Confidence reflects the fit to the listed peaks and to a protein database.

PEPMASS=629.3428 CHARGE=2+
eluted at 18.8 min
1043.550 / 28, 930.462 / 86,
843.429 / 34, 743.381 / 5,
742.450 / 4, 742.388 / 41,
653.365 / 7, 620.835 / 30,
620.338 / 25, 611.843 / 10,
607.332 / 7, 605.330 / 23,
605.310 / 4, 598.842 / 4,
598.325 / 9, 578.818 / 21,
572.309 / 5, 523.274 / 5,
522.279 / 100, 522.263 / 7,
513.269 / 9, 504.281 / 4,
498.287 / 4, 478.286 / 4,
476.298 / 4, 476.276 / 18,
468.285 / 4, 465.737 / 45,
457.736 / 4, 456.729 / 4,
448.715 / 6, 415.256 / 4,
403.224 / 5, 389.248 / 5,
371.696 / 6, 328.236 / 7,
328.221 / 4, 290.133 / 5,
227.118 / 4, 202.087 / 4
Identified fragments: 328.221: b3, 371.696: y6²⁺, 389.248: y3, 415.256: b4, 456.729: y8-H2O²⁺, 465.737: y8²⁺, 476.276: y4, 498.287: b5-H2O, 513.269: y9-H2O²⁺, 522.279: y9²⁺, 578.818: y10²⁺, 605.330: y5, 620.338: p-H2O²⁺, 620.835: p-NH3²⁺, 653.365: b6, 742.388: y6, 843.429: y7, 930.462: y8, 1043.550: y9
Assignment: TLISTHESTIR, 0.99
Modifications: none
Calculated monoisotopic mass: 1256.6725 Da
Error: -1.1 ppm
Explained intensity: 82%
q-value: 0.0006
Source protein: Fibrinogen gamma-B chain (FGG, P12799)
Neutral mass: 1256.671 Da

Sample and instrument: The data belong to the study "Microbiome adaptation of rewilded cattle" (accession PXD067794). Derived from Bos taurus. Conditions of this sample: material: feces; setting: rewilded free-ranging herd, forest and coastal foraging; extract: microbial cell protein, in-gel tryptic digest. Protease for the digest: trypsin. The measurements were made on timsTOF Pro.